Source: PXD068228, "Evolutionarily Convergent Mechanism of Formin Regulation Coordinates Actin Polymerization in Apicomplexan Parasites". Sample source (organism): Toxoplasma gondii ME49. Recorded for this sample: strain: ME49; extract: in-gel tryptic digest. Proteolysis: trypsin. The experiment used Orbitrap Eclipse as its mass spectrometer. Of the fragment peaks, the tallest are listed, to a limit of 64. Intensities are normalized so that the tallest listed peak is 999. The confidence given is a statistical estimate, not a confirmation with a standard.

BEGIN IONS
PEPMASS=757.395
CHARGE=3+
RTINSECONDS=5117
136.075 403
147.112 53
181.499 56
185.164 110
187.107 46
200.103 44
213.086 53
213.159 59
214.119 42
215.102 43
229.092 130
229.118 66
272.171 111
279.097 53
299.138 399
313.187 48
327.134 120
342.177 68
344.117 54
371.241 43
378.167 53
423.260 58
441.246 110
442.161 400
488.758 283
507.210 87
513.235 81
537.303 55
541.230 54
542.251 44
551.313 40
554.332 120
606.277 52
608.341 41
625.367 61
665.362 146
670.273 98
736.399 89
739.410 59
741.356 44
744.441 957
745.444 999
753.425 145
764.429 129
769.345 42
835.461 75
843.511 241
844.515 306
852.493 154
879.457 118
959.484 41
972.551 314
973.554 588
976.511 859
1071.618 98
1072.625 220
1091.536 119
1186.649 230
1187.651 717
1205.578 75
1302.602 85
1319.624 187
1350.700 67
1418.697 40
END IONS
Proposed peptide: LVNNIAQVVNNDPDVNQYLK, 0.99
PTMs: none
Calculated mass: 2269.1703 Da
Matched intensity: 35%
Backbone bonds with an ion: 16 of 19
Observed mass: 2269.163 Da
Stretches of unproven order: L1-V2, Y18-L19
What each peak is:
- y8, 976.511
- immonium Y, 136.075
- y8++, 488.758
- y11, 1319.624
- b8, 852.493
- y5, 665.362
- b7, 753.425
- y6, 764.429
- b5, 554.332
- y9, 1091.536
- y7, 879.457
- b4, 441.246
- a2, 185.164
- b7-NH3, 736.399
- y11-NH3, 1302.602
- y10, 1205.578
- b8-NH3, 835.461
- internal-NNI, 342.177
- b6, 625.367
- b2, 213.159
- y3, 423.260
- b5-NH3, 537.303
- y1, 147.112
- internal-IAQ, 313.187
- y8-NH3, 959.484
- b6-NH3, 608.341
- y4, 551.313
- y12, 1418.697
Apparently also in the isolation window: YYDVEVPIYVPR/2 at m/z 756.89, with y2 272.171, b2 327.134, y3 371.241, b3 442.161, b4 541.230, b5 670.273, y6 744.441, b6 769.345, y7 843.511, y8 972.551, y9 1071.618, y10 1186.649